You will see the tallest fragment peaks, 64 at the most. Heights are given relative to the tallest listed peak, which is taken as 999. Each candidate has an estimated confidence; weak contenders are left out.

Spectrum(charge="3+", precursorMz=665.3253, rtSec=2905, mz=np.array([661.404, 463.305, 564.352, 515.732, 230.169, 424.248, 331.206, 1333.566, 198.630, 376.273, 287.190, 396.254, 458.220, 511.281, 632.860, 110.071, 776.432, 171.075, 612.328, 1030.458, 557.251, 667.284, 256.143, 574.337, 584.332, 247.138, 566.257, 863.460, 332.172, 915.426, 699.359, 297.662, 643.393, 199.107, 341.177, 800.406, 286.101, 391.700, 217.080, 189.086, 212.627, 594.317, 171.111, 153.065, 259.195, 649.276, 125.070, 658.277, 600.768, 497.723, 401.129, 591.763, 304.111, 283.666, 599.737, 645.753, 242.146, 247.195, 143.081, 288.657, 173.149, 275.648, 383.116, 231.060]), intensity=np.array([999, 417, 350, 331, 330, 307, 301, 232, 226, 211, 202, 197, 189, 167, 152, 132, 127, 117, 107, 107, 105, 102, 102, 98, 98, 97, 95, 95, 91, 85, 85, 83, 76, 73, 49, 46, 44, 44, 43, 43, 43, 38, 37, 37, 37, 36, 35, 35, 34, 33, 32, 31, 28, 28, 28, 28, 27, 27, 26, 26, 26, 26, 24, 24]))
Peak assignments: y1 at 376.273, y2 at 463.305, y3 at 564.352, y4 at 661.404, y4²⁺ at 331.206, y5 at 776.432, y6 at 863.460, b1 at 287.190, b2 at 424.248, b2²⁺ at 212.627, b3 at 511.281, b3²⁺ at 256.143, b4 at 612.328, b5 at 699.359, b6 at 800.406, b7 at 915.426, b7²⁺ at 458.220, b8 at 1030.458, b8²⁺ at 515.732, b9²⁺ at 566.257, b11 at 1333.566, b11²⁺ at 667.284, y4-H2O at 643.393, b3-H2O²⁺ at 247.138, b4-H2O at 594.317, b4-H2O²⁺ at 297.662, b5-H2O²⁺ at 341.177, b6-H2O²⁺ at 391.700, b9-H2O²⁺ at 557.251, b10-H2O²⁺ at 600.768, b11-H2O²⁺ at 658.277, a1 at 259.195, a2 at 396.254, a4 at 584.332, internal ST-H2O at 171.075, internal PT-CO at 171.111, internal ST at 189.086, internal PT at 199.107, internal TD at 217.080, internal DD at 231.060, internal STD-H2O at 286.101, internal STD at 304.111, Imm-H at 110.071, whole tag at 230.169
Match: [TMT6plex]-GHSTSTDDTSDPTSK[TMT6plex]
Conf.: very high
Formula: C75[13C]8H134N20[15N]2O34 | Theoretical neutral mass: 1992.9642 Da | Cleavages seen: 14 of 14 | Precursor neutral mass: 1992.954 Da

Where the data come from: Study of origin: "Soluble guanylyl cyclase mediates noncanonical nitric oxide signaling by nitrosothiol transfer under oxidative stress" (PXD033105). The study covers Mus musculus and Rattus norvegicus. The digest was prepared with trypsin. These spectra were measured on Q Exactive HF.